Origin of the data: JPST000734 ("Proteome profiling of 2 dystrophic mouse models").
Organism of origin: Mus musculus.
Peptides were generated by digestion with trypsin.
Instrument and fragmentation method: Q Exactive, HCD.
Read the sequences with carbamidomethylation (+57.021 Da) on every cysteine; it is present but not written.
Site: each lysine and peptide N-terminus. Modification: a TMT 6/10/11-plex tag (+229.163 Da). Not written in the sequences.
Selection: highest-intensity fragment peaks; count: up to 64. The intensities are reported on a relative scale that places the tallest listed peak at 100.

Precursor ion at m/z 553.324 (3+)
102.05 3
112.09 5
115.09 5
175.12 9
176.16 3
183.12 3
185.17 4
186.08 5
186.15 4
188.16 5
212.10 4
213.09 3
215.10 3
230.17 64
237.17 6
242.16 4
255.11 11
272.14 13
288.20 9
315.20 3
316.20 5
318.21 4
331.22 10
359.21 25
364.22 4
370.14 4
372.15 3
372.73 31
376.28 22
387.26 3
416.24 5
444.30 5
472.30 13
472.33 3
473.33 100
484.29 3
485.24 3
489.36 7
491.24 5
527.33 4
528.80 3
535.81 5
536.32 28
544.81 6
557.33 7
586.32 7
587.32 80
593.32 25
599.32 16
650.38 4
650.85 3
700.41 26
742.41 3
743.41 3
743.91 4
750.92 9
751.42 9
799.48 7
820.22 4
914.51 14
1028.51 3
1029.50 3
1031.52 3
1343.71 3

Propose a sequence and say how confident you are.
EIDLVN(+0.98)RDPK
Confidence in the match: 99%

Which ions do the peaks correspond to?
ion	m/z
y1 +K	376.28
y2 +P	473.33
y2^2	237.17
y4^2 +RD	372.73
y7^2 +LVN(+0.98)	536.32
y9^2 +ID	650.38
b1 +E	359.21
b2 +I	472.30
b3 +D	587.32
b4 +L	700.41
b5 +V	799.48
b6 +N(+0.98)	914.51
b7^2 +R	535.81
b8^2 +D	593.32
y4-17^2	364.22
a1	331.22
a2	444.30
internal-DP	213.09
internal-VN(+0.98)	215.10
internal-N(+0.98)R	272.14
internal-LVN(+0.98)R	484.29
Imm-E	102.05
Imm-R-17	112.09
whole tag	230.17

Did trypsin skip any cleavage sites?
n = 1; after R7.

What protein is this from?
Caveolin-1 (Cav1, P49817), residues 48 to 57 (shared; other genes: 1).

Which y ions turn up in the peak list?
y1, y2, y4, y7 and y9.

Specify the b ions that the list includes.
b1, b2, b3, b4, b5, b6, b7 and b8.